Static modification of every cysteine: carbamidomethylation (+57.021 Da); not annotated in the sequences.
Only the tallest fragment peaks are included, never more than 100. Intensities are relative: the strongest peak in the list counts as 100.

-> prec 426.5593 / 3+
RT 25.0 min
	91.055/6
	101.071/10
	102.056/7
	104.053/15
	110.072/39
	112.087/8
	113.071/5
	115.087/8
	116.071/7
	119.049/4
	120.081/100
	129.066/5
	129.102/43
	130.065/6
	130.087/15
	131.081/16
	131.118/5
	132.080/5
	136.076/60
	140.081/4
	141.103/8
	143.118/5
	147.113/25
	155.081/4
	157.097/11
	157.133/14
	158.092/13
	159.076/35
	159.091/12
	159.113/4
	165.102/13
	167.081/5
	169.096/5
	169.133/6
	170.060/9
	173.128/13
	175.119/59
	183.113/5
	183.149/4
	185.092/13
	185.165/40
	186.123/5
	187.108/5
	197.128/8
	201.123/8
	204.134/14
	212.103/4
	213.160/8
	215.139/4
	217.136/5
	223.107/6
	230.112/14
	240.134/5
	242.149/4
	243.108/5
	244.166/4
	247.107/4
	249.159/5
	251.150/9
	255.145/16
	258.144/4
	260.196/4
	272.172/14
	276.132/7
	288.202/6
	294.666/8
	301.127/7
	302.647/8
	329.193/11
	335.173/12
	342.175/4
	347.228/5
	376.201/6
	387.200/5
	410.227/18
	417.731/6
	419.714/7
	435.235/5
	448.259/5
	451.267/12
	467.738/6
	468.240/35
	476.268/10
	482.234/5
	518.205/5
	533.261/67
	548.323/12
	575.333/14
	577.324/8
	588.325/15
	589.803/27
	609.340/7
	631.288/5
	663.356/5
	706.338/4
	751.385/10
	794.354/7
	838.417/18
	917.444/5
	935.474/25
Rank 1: TGAIPSYHYLR
ID confidence: 0.99
Modifications: none
Chemical formula: C59H88N16O16
Precursor mass error: -0.3 ppm
Intensity explained: 32%
Backbone bonds with an ion: 9 of 10
Protein: Ankyrin repeat containing (EmuJ_001115100, A0A068YMU4)
Protein's organism: Echinococcus multilocularis
Precursor neutral mass: 1276.656 Da
Peaks accounted for: {"175.119": "y1", "288.202": "y2", "451.267": "y3", "588.325": "y4", "294.666": "y4(2+)", "751.385": "y5", "376.201": "y5(2+)", "838.417": "y6", "419.714": "y6(2+)", "935.474": "y7", "468.240": "y7(2+)", "159.076": "b2", "230.112": "b3", "158.092": "y1-17", "212.103": "b3-18", "131.081": "a2", "242.149": "int(GAI)", "110.072": "imm(H)", "112.087": "imm(R-17)", "136.076": "imm(Y)"}

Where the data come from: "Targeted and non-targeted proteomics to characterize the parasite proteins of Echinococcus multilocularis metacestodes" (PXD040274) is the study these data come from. The sample derives from Echinococcus multilocularis. Digestion enzyme: trypsin. Tandem mass spectra were obtained by HCD.